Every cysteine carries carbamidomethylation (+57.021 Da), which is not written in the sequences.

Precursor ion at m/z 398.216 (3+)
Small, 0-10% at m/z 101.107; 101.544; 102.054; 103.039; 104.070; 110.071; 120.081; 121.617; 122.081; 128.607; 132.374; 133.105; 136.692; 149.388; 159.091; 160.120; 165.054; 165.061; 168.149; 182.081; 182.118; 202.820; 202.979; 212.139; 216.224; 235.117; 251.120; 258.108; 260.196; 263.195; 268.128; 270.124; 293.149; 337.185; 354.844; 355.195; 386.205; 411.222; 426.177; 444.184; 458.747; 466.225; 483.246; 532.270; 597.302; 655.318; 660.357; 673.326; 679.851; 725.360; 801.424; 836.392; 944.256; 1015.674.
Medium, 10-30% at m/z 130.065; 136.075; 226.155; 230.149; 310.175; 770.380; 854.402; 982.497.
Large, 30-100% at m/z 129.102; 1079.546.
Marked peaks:
ion	m/z
y1 +Y	182.081
y2 +K	310.175
y3 +T	411.222
y4 +W	597.302
y5 +Q	725.360
y6 +E	854.402
y7 +K	982.497
y8 +P	1079.546
y2-NH3	293.149
y6-H2O	836.392
int. PKE-H2O	337.185
int. PKE	355.195
int. KEQ	386.205
int. EQW-H2O	426.177
int. EQW	444.184
int. PKEQWT	770.380
immonium K	101.107
immonium E	102.054
immonium Y	136.075
immonium W	159.091
Likeliest peptide: LPKEQWTKY [0.99]
Mods: none
Elemental formula: C57H85N13O15
Share of listed intensity explained: 43%
Cleavages seen: 8 of 8
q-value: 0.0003
Neutral mass: 1191.626 Da
Order taken from the database: none

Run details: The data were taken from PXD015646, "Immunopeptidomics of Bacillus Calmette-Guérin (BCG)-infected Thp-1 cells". Measurement was carried out with no protease digestion. The spectra were recorded on Orbitrap Fusion Lumos.